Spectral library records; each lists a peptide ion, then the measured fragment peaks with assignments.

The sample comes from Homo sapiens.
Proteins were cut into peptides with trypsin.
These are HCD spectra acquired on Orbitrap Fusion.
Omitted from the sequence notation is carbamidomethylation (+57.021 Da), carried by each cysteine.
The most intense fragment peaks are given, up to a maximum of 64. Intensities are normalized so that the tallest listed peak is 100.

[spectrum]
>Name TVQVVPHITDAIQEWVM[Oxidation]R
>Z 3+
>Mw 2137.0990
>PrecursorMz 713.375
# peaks
147.113  13
155.083  10
159.092  10 = imm(W)
170.061  11
171.114  12
173.129  100 = a2
175.120  20 = y1
187.145  20
199.181  28
200.140  10
201.124  34 = b2
215.140  13
217.135  9
226.120  15
227.177  9
228.136  15
230.114  9
235.121  20
286.141  14
288.204  14
329.185  15 = b3
494.275  12
543.299  11
597.283  9
607.303  16 = y4
633.316  9
672.351  13 = y5-CH4SO
726.379  9
734.373  34
736.346  19 = y5
744.350  12
758.388  10
774.418  22
774.902  11
775.426  23
795.421  9
800.409  17 = y6-CH4SO
806.404  30 = y13++
807.407  31
847.456  13
857.440  13
864.407  21 = y6
901.443  10
920.494  12
921.479  8
928.993  13
941.465  8
944.480  12
960.506  14 = y16-H2O++
960.993  17 = y16-NH3++
961.982  10
977.496  9 = y7
991.537  14
1001.506  11
1049.543  10
1075.034  9
1078.559  18
1099.557  8 = y9-CH4SO
1109.595  10
1120.550  9
1196.612  18
1200.617  15
1264.600  25 = y10
1611.789  12 = y13
Probability: 99%

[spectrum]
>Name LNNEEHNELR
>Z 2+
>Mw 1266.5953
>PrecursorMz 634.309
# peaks
101.072  10
110.072  100 = imm(H)
129.103  34
136.076  12
147.113  20
158.093  10 = y1-NH3
173.129  16
175.120  65 = y1
183.114  15
201.125  17
211.108  15 = b2-NH3
225.099  32
228.135  50 = b2
244.094  13 = NE internal
244.168  11
288.204  56 = y2
302.357  12
454.717  13 = y7-H2O++
470.242  12
512.231  15 = y8-NH3++
520.744  54 = y8++
529.267  20
531.290  39 = y4
536.534  11
556.206  11
560.736  18
569.251  34 = y9-NH3++
569.558  11
570.338  11
574.738  11
577.764  61 = y9++
583.247  48
601.782  19
616.352  11
616.788  15
617.278  20
624.766  29
625.352  12
625.788  57
666.341  10
668.350  82 = y5
735.350  10
797.391  63 = y6
798.407  17
826.363  12
860.471  23
895.379  13
926.436  37 = y7
939.447  11
941.446  12
943.452  14
960.462  10
961.458  21
977.472  11
979.477  16
980.428  13
1023.456  10 = y8-NH3
1040.480  63 = y8
1042.441  28
1068.485  10
1129.486  38
1139.474  10
1154.526  11 = y9
1165.495  19
Probability: 99%

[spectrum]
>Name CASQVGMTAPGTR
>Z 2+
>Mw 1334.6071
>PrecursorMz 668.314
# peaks
101.072  3 = imm(Q)
110.072  8
129.103  8
133.044  7 = a1
136.076  3
141.066  7
147.113  5
175.120  12 = y1
181.060  3
199.180  2
204.081  25 = a2
216.099  11 = SQ internal
228.135  3 = QV internal
232.076  26 = b2
251.150  3
301.098  5 = b3-H2O
315.168  3 = SQV internal
318.123  4
319.108  16 = b3
336.135  6
338.185  7
386.206  2 = ASQV internal
413.216  6 = y4-NH3
429.157  11 = b4-H2O
430.243  27 = y4
447.168  12 = b4
501.210  2
501.279  11 = y5
507.193  3
515.731  2
516.200  17
518.242  3 = a5
529.202  4
546.241  7 = b5
547.731  4
558.951  3
596.467  3
601.294  2
602.327  20 = y6
603.345  3
641.368  3
641.699  3
650.330  4
653.244  5
653.755  3
658.833  3
659.315  6 = parent-H2O++
662.695  4
670.832  3
671.324  3
732.846  3
733.368  15 = y7
776.364  7
790.391  100 = y8
832.905  5
849.374  3
889.460  40 = y9
977.472  5
1000.491  4 = y10-NH3
1009.408  3
1017.522  12 = y10
1087.534  4 = y11-NH3
1104.552  26 = y11
1110.448  4
Probability: 99%